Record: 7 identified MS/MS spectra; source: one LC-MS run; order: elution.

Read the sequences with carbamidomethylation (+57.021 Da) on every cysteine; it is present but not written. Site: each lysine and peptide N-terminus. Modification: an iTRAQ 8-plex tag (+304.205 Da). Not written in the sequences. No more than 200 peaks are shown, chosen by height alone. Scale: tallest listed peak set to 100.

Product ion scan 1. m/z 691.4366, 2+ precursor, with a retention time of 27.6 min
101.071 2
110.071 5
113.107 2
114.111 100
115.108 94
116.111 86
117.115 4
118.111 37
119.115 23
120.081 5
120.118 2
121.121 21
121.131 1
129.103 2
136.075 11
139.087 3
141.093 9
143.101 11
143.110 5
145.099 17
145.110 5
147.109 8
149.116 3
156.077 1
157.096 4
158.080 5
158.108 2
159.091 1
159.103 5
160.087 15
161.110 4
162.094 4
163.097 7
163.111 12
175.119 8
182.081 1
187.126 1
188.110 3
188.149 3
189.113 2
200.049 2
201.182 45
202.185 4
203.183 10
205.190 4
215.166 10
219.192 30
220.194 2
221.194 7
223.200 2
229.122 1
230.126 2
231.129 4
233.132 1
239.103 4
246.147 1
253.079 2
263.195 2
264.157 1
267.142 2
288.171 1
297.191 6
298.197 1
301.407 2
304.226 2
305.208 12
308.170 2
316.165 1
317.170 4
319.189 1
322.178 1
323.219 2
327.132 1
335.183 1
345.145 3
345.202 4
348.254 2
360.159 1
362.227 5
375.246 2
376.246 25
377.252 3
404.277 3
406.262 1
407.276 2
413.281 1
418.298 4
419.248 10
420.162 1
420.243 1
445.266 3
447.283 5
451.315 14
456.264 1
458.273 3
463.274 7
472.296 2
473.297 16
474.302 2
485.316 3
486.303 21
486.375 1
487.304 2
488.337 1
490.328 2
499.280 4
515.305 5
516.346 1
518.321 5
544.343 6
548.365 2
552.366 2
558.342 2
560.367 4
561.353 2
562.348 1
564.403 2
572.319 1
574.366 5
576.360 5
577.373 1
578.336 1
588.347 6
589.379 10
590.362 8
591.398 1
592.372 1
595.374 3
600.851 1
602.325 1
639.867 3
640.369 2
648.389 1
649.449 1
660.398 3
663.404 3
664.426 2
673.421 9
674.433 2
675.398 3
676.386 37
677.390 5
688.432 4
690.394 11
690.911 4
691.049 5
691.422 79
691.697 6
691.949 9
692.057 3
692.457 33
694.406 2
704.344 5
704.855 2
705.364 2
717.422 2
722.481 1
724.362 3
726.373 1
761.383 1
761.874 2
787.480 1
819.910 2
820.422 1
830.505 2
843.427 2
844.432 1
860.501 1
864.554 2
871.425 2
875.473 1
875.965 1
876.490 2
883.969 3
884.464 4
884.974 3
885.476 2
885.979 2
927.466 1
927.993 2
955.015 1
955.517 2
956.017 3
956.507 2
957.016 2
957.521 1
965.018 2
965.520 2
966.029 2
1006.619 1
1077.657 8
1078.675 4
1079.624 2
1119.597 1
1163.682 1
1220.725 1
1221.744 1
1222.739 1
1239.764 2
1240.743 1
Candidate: NVAAGITK
Estimated confidence: fairly confident, 90%
Peak labels: y1+ 451.315 | y2+ 552.366 | y4+ 722.481 | y6+ 864.554 | b1+ 419.248 | b2+ 518.321 | b4+ 660.398 | b5+ 717.422 | b6+ 830.505 | y7-H2O++ 473.297 | a2+ 490.328 | reporter ion 113.107 | reporter ion 114.111 | reporter ion 115.108 | reporter ion 116.111 | reporter ion 117.115 | reporter ion 118.111 | reporter ion 119.115 | reporter ion 120.118 | reporter ion 121.121

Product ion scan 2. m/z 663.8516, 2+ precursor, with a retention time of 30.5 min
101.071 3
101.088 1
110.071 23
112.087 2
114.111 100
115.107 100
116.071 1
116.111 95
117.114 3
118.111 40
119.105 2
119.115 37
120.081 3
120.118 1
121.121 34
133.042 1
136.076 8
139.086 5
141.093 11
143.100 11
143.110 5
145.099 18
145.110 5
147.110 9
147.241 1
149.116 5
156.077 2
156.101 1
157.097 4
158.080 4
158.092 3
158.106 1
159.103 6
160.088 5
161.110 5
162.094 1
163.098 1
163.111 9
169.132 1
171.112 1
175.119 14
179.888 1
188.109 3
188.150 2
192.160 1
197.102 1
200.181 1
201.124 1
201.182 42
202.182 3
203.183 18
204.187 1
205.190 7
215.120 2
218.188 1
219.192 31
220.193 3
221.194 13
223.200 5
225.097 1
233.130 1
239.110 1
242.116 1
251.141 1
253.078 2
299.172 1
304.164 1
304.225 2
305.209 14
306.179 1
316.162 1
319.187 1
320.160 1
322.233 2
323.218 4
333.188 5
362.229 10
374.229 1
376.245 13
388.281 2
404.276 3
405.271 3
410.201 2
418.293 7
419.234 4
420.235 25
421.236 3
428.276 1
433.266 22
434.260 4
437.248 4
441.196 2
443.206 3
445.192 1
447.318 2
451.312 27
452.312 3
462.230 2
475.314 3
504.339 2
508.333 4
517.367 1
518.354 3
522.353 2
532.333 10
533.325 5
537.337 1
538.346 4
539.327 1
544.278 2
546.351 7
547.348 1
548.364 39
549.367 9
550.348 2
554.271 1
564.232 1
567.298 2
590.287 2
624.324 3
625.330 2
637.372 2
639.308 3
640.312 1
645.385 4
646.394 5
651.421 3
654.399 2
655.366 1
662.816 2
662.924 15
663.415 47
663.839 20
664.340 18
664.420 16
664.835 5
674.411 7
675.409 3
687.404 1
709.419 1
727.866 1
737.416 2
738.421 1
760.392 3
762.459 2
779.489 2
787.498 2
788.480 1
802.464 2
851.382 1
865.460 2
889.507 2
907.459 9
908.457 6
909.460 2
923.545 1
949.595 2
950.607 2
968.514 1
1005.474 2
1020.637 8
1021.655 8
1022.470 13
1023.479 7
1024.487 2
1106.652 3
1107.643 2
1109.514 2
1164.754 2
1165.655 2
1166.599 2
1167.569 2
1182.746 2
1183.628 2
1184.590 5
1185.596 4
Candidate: DFGIQEGTR
Estimated confidence: fairly confident, 90%
Peak labels: y1+ 175.119 | y3+ 333.188 | y4+ 462.230 | y5+ 590.287 | y7+ 760.392 | y8+ 907.459 | b1+ 420.235 | b2+ 567.298 | b3+ 624.324 | b4+ 737.416 | b5+ 865.460 | y1-NH3+ 158.092 | y3-NH3+ 316.162 | a4+ 709.419 | imm Q 101.071 | imm R-NH3 112.087 | whole tag 305.209 | reporter ion 114.111 | reporter ion 115.107 | reporter ion 116.111 | reporter ion 117.114 | reporter ion 118.111 | reporter ion 119.105 | reporter ion 119.115 | reporter ion 120.118 | reporter ion 121.121 | b1+ 13C 421.236 | b3+ 13C 625.330 | b4+ 13C 738.421 | y8+ 13C 908.457 | y8+ 13C2 909.460
Probably mixed in: AGIQLSK, 2+, precursor 662.92. Ions: b2+ 433.266 | y2+ 538.346 | b3+ 546.351 | b4+ 674.411 | y4+ 779.489 | b5+ 787.498 | y6+ 949.595

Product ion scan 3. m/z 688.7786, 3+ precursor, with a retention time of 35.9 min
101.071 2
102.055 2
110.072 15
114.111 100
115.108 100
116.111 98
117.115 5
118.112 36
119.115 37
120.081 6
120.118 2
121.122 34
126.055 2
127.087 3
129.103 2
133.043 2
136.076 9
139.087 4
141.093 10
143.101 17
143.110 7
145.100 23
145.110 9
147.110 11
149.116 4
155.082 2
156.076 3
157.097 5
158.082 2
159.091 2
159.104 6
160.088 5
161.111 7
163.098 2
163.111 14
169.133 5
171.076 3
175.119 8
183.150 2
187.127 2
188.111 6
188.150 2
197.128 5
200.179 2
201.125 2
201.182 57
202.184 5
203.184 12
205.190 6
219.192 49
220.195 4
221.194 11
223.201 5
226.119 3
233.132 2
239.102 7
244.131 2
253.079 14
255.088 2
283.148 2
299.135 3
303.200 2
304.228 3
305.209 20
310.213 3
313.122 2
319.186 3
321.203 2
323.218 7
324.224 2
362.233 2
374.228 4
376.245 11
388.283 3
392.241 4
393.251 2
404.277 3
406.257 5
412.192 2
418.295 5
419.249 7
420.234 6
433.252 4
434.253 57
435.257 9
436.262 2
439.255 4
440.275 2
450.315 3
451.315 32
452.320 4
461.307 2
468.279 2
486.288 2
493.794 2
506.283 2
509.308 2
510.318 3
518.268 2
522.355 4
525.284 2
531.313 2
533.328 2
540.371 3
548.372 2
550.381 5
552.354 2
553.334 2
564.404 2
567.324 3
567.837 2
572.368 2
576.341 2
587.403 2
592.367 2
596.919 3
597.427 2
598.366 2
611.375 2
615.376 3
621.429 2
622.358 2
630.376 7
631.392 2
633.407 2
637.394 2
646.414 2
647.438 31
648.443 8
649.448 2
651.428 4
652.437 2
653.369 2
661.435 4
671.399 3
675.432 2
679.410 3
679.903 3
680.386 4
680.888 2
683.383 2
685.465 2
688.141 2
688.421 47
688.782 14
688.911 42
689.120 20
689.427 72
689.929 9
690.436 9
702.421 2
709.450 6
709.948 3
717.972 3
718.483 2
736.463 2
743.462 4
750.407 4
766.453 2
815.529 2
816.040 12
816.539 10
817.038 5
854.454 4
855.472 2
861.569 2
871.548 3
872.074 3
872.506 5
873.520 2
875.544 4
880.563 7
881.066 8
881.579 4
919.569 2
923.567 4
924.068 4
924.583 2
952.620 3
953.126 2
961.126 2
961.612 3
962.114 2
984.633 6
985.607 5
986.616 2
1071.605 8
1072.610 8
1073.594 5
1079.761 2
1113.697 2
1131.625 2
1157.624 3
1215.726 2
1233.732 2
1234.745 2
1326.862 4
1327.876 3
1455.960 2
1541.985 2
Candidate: EPVIEIKPVK
Estimated confidence: confident, 99%
Peak labels: y1+ 451.315 | y2+ 550.381 | y3+ 647.438 | y4++ 540.371 | y5++ 596.919 | y6++ 661.435 | y7++ 717.972 | y9++ 816.040 | b1+ 434.253 | b2+ 531.313 | b3+ 630.376 | b4+ 743.462 | b5+ 872.506 | b7++ 709.450 | a1+ 406.257 | int. PVI 310.213 | int. PVIE 439.255 | int. EIK 675.432 | int. PVIEIK 984.633 | imm E 102.055 | reporter ion 114.111 | reporter ion 115.108 | reporter ion 116.111 | reporter ion 117.115 | reporter ion 118.112 | reporter ion 119.115 | reporter ion 120.118 | reporter ion 121.122 | b1+ 13C 435.257 | b1+ 13C2 436.262 | y1+ 13C 452.320 | y3+ 13C 648.443 | y3+ 13C2 649.448 | b7++ 13C 709.948 | y9++ 13C 816.539 | y9++ 13C2 817.038

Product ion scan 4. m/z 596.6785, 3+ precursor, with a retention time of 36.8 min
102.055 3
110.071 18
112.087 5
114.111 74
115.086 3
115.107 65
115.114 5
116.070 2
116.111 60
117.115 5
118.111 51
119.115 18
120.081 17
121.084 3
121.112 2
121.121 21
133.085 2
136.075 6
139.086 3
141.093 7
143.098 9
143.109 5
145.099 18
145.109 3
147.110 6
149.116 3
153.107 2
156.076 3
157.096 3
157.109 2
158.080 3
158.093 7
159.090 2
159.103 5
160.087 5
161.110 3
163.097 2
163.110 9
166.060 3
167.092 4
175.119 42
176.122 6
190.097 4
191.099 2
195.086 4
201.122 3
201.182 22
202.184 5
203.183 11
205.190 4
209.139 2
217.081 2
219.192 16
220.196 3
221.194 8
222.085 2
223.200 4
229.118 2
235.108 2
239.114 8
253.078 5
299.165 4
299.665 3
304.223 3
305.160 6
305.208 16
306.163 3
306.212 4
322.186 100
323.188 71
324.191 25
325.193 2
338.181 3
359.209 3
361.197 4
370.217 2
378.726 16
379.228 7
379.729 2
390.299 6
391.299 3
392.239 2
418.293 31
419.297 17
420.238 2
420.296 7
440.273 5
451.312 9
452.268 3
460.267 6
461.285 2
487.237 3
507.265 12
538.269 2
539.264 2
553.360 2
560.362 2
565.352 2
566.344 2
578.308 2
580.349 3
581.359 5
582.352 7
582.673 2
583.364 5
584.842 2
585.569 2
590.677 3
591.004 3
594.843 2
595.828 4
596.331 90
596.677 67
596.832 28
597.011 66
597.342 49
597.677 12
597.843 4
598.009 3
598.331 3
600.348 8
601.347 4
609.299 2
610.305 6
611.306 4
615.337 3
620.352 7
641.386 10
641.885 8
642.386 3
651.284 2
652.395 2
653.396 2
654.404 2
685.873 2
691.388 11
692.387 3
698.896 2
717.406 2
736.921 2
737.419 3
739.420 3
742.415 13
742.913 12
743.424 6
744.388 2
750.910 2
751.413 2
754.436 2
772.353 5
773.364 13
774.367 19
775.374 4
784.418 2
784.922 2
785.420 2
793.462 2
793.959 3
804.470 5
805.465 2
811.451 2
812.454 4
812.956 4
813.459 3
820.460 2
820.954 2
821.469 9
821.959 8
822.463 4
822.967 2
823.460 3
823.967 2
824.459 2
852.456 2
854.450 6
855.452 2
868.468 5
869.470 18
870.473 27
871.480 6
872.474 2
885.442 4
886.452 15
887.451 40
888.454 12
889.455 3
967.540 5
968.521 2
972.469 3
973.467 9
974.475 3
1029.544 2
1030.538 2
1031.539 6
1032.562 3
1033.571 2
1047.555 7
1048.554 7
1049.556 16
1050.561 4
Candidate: SDLAIIDRPNTLR
Estimated confidence: confident, 99%
Peak labels: y1+ 175.119 | y5+ 600.348 | y6++ 378.726 | y10++ 584.842 | y11++ 641.386 | y12++ 698.896 | b1+ 392.239 | b2+ 507.265 | b3+ 620.352 | b4+ 691.388 | b5+ 804.470 | b7+ 1032.562 | b8++ 594.843 | b11++ 750.910 | y1-H2O+ 157.109 | y1-NH3+ 158.093 | y6-NH3+ 739.420 | y6-NH3++ 370.217 | y7-NH3+ 854.450 | y8-NH3+ 967.540 | b11-NH3++ 742.415 | precursor-H2O+++ 590.677 | precursor-NH3+++ 591.004 | precursor+++ 596.677 | imm R-NH3 112.087 | whole tag 305.208 | reporter ion 114.111 | reporter ion 115.107 | reporter ion 115.114 | reporter ion 116.111 | reporter ion 117.115 | reporter ion 118.111 | reporter ion 119.115 | reporter ion 121.112 | reporter ion 121.121 | y1+ 13C 176.122 | whole tag 13C 306.212 | y6++ 13C 379.228 | y6++ 13C2 379.729 | precursor+++ 13C 597.011 | precursor+++ 13C2 597.342 | precursor+++ 13C3 597.677 | y5+ 13C 601.347 | y11++ 13C 641.885 | y11++ 13C2 642.386 | b4+ 13C 692.387 | b11-NH3++ 13C 742.913 | b11++ 13C 751.413 | y7-NH3+ 13C 855.452 | b7+ 13C 1033.571

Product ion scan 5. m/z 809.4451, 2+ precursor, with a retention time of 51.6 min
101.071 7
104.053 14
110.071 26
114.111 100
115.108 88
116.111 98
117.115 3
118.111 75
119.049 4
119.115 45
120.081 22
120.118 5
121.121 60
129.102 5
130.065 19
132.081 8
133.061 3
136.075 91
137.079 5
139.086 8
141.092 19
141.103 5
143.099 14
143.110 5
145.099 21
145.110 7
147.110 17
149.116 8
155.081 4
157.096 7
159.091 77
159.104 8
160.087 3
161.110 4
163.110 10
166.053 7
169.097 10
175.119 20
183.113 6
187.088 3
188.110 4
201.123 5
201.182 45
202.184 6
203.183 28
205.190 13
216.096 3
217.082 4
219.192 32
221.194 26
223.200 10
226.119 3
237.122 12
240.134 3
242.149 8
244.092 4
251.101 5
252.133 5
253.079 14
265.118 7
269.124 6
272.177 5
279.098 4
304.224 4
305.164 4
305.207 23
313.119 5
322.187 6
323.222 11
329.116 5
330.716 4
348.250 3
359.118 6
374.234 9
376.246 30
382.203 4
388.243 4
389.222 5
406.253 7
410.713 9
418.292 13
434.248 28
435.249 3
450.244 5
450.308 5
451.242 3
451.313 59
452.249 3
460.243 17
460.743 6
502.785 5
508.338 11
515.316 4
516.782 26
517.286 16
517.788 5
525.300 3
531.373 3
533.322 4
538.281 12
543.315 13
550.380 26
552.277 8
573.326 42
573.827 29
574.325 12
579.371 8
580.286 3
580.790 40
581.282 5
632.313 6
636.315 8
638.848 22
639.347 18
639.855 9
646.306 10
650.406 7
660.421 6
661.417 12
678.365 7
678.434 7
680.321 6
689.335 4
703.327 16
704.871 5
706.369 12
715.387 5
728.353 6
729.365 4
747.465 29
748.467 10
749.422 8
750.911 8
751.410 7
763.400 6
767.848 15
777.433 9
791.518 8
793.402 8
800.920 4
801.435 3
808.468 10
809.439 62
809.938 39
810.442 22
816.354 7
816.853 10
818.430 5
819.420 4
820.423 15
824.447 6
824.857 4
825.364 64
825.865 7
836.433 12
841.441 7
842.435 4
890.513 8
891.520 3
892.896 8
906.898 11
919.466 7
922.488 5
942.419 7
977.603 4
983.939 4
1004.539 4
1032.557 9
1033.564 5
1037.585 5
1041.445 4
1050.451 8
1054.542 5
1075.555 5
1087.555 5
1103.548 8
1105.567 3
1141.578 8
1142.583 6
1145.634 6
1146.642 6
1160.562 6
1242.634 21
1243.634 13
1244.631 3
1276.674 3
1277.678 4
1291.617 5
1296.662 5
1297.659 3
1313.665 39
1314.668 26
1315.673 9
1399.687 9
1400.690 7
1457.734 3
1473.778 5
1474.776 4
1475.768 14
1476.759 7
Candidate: ATSNVLFMGAFR
Estimated confidence: fairly confident, 90%
Peak labels: y1+ 175.119 | y2+ 322.187 | y4+ 450.244 | y5+ 581.282 | y6+ 728.353 | y7+ 841.441 | y9+ 1054.542 | y10+ 1141.578 | y11+ 1242.634 | b1+ 376.246 | b4+ 678.365 | b5+ 777.433 | b6+ 890.513 | b7+ 1037.585 | b10+ 1296.662 | y2-NH3+ 305.164 | a1+ 348.250 | precursor-NH3++ 800.920 | precursor++ 809.439 | imm M 104.053 | reporter ion 114.111 | reporter ion 115.108 | reporter ion 116.111 | reporter ion 117.115 | reporter ion 118.111 | reporter ion 119.115 | reporter ion 120.118 | reporter ion 121.121 | precursor++ 13C 809.938 | precursor++ 13C2 810.442 | b6+ 13C 891.520 | y10+ 13C 1142.583 | y11+ 13C 1243.634 | y11+ 13C2 1244.631 | b10+ 13C 1297.659

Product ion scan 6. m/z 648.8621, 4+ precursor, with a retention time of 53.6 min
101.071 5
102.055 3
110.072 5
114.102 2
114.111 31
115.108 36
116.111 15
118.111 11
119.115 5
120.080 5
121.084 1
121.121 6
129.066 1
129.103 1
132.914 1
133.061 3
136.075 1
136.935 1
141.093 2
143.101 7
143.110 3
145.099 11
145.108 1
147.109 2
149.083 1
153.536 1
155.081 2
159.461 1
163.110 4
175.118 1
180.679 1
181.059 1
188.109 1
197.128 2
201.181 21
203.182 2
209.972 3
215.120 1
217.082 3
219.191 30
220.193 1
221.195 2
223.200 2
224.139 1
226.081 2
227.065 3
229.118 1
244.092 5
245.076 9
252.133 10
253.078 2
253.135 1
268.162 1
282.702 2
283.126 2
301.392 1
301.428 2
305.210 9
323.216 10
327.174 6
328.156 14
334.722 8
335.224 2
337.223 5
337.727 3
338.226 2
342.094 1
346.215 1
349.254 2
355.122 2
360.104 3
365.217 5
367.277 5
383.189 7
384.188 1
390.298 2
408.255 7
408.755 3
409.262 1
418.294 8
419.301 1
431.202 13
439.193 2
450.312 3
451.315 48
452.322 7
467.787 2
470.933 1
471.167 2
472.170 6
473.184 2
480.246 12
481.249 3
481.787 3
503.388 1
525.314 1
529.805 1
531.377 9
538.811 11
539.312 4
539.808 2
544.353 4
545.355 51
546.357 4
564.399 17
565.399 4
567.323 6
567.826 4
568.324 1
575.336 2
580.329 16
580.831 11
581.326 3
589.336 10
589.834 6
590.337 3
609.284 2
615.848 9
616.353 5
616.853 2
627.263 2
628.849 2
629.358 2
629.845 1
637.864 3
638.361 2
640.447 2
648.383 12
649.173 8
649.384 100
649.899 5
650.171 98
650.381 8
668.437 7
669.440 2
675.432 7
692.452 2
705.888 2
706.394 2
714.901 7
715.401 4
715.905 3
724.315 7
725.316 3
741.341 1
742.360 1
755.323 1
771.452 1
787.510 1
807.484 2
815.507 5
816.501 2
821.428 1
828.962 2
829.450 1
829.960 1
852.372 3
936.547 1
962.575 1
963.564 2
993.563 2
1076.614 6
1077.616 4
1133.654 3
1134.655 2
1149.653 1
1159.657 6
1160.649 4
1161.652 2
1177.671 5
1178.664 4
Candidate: ILHFFNTPPGLDEDQLK
Estimated confidence: confident, 99%
Peak labels: y1+ 451.315 | y2+ 564.399 | y2++ 282.702 | y3+ 692.452 | y4+ 807.484 | b1+ 418.294 | b2+ 531.377 | b3+ 668.437 | b3++ 334.722 | b4+ 815.507 | b4++ 408.255 | b5+ 962.575 | b5++ 481.787 | b6+ 1076.614 | b6++ 538.811 | b7+ 1177.671 | b7++ 589.336 | b8++ 637.864 | b10++ 714.901 | b11++ 771.452 | b12++ 828.962 | y3-NH3+ 675.432 | b6-H2O++ 529.805 | b7-H2O+ 1159.657 | b7-H2O++ 580.329 | b8-H2O++ 628.849 | b10-H2O++ 705.888 | a1+ 390.298 | a2+ 503.388 | a3+ 640.447 | a4+ 787.510 | int. PPG 252.133 | int. PGL 268.162 | int. DED-H2O 342.094 | int. DED 360.104 | int. PPGL 365.217 | int. PGLD 383.189 | int. LDED 473.184 | int. PPGLD 480.246 | int. PPGLDE 609.284 | int. PGLDED 627.263 | imm Q 101.071 | imm E 102.055 | imm H 110.072 | whole tag 305.210 | reporter ion 114.102 | reporter ion 114.111 | reporter ion 115.108 | reporter ion 116.111 | reporter ion 118.111 | reporter ion 119.115 | reporter ion 121.121 | int. PPG 13C 253.135 | b3++ 13C 335.224 | int. PGLD 13C 384.188 | b4++ 13C 408.755 | b1+ 13C 419.301 | y1+ 13C 452.322 | int. PPGLD 13C 481.249 | b6++ 13C 539.312 | b6++ 13C2 539.808 | y2+ 13C 565.399 | b7-H2O++ 13C 580.831 | b7++ 13C 589.834 | b7++ 13C2 590.337 | b8++ 13C 638.361 | b3+ 13C 669.440 | b10-H2O++ 13C 706.394 | b10++ 13C 715.401 | b10++ 13C2 715.905 | b6+ 13C 1077.616 | b7+ 13C 1178.664

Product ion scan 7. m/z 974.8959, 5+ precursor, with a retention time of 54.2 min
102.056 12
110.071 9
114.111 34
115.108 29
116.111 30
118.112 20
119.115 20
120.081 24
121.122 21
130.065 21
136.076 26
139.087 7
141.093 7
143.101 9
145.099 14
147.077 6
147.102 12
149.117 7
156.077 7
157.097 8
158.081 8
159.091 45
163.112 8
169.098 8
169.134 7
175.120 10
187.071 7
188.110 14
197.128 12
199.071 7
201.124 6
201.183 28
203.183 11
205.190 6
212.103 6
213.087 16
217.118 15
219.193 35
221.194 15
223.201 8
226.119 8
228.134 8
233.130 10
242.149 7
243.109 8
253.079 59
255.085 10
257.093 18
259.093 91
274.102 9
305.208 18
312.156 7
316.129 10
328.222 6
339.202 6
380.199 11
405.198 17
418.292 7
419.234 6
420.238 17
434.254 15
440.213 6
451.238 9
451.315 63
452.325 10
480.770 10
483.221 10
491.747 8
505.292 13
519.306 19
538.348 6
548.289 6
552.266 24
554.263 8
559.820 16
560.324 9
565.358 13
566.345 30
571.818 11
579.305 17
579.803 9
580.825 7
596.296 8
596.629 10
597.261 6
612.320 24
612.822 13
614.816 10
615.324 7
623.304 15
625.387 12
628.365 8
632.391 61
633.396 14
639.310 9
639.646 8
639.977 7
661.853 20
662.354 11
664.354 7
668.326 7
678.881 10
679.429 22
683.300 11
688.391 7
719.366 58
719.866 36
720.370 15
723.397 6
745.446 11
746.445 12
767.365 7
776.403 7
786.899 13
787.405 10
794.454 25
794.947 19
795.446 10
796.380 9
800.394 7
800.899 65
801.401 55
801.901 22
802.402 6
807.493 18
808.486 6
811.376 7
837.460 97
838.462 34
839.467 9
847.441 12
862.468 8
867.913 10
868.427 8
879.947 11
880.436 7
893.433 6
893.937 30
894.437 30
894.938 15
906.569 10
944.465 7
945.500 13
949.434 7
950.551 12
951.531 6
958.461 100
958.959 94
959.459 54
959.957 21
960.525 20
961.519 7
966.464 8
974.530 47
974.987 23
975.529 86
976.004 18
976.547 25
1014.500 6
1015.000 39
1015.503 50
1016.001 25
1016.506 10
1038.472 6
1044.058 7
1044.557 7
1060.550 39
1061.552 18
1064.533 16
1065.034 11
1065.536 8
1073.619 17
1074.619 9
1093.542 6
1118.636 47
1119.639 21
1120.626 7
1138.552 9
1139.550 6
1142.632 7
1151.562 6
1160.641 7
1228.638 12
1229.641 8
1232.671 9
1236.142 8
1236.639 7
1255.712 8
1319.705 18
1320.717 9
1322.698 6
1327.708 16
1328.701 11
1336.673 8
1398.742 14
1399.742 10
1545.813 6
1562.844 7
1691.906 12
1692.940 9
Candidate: EAPGGHELQVDYWELVGESPAGGAEAEINQLSNPDVQLDK
Estimated confidence: fairly confident, 90%
Peak labels: y1+ 451.315 | y2+ 566.345 | y3+ 679.429 | y4+ 807.493 | y7+ 1118.636 | y7++ 559.820 | y8+ 1232.671 | y9+ 1319.705 | b1+ 434.254 | b2+ 505.292 | b7++ 491.747 | b8++ 548.289 | b9++ 612.320 | b10+ 1322.698 | b10++ 661.853 | b11++ 719.366 | b12++ 800.899 | b13++ 893.937 | b14++ 958.461 | b15++ 1015.000 | b16++ 1064.533 | int. PGG 212.103 | int. APG 226.119 | int. GES 274.102 | int. PDV 312.156 | int. PDVQ 440.213 | int. PAGGAE 483.221 | int. PDVQLD 668.326 | imm E 102.056 | imm H 110.071 | imm Y 136.076 | imm W 159.091 | reporter ion 114.111 | reporter ion 115.108 | reporter ion 116.111 | reporter ion 118.112 | reporter ion 119.115 | reporter ion 121.122 | y7++ 13C 560.324 | b9++ 13C 612.822 | b10++ 13C 662.354 | b11++ 13C 719.866 | b11++ 13C2 720.370 | b12++ 13C 801.401 | b12++ 13C2 801.901 | b12++ 13C3 802.402 | b13++ 13C 894.437 | b13++ 13C2 894.938 | b14++ 13C 958.959 | b14++ 13C2 959.459 | b14++ 13C3 959.957 | b15++ 13C 1015.503 | b15++ 13C2 1016.001 | b15++ 13C3 1016.506 | b16++ 13C 1065.034 | b16++ 13C2 1065.536 | y7+ 13C 1119.639 | y9+ 13C 1320.717
Probably mixed in: DVAGEAILSITNVEEQLPDSSK, 3+, precursor 975.20. Ions: b2+ 519.306 | y2+ 538.348 | b5+ 776.403 | y5+ 837.460 | b6+ 847.441 | y6+ 950.551 | b7+ 960.525 | b8+ 1073.619 | b9+ 1160.641

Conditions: The specimen is from Penaeus vannamei. Recorded for this sample: material: hepatopancreas; treatment: white spot syndrome virus infection; time: 12 h post infection. The sample was digested using trypsin. The experiment used Q Exactive HF as its mass spectrometer.